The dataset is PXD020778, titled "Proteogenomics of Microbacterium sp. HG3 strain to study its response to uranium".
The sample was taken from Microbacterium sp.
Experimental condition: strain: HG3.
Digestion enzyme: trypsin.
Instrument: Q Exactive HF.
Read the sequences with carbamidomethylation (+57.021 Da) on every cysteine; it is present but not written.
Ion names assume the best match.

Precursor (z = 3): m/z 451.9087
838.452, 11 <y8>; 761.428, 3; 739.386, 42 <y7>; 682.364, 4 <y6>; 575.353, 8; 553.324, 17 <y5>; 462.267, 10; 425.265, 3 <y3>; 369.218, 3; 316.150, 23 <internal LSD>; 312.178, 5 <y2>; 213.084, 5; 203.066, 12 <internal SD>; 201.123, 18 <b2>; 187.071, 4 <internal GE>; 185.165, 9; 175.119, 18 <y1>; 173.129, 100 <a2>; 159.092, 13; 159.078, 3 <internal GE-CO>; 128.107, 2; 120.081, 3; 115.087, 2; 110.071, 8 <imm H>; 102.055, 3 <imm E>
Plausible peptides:
- SLSDLVGEGALHR | 0.99
PTMs: none
Mass error: -0.4 ppm
Matched intensity: 82%